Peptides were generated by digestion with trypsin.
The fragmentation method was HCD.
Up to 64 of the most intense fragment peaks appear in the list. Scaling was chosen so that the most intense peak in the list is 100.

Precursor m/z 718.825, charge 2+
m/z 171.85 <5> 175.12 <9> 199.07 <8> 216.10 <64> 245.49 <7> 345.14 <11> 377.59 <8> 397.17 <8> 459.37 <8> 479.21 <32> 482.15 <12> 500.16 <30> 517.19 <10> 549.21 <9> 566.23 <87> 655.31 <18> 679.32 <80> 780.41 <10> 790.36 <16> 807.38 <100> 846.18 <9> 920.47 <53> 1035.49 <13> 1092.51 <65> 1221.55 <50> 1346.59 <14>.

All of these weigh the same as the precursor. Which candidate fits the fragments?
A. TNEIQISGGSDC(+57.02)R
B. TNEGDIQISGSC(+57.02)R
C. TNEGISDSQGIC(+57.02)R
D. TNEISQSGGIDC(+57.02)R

TNEGDIQISGSC(+57.02)R, choice B.

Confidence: almost certain, 99%
Peak assignments:
175.12  y_1
199.07  b_2-NH3
216.10  b_2
345.14  b_3
479.21  y_4
500.16  b_5-NH3
517.19  b_5
549.21  y_5-NH3
566.23  y_5
679.32  y_6
790.36  y_7-NH3
807.38  y_7
920.47  y_8
1035.49  y_9
1092.51  y_10
1221.55  y_11